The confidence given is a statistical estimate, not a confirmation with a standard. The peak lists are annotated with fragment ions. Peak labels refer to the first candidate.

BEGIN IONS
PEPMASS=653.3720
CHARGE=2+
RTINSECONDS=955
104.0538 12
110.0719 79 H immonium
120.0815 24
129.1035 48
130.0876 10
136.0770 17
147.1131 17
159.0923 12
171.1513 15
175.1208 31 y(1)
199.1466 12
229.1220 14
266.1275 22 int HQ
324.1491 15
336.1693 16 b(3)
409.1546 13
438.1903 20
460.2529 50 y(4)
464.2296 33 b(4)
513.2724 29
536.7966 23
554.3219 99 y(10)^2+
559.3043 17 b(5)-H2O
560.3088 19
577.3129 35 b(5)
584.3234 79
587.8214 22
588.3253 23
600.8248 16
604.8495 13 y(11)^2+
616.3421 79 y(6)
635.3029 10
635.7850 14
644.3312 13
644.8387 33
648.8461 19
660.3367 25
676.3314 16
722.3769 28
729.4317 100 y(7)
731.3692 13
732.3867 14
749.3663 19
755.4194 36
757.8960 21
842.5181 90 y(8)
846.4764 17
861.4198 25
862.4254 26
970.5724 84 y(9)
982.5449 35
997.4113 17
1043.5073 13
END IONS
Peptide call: PTHQILGVPTSR
Conf.: 99%
Other contenders: -
Modifications: none
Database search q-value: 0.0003
Protein match: Anthranilate phosphoribosyltransferase (trpD, A0A4P6HNZ5)
Residues: 189-200
Observed mass: 1304.729 Da
Order not shown by the fragments: G7-V8, P9-S11

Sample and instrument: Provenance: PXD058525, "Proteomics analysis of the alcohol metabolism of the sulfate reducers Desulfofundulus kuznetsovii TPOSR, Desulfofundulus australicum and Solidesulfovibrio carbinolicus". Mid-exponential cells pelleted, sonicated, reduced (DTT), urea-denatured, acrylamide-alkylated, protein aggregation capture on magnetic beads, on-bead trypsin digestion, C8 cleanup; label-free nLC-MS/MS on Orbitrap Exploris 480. The sample: material: cells; genotype: wild type; treatment: electron donor: ethanol; dose: 20 mM; medium: sulfate basal medium with cobalt and vitamin B12; time: mid-exponential phase. Digestion protease: trypsin. For these measurements the instrument was Orbitrap Exploris 480 and fragmentation was done by HCD.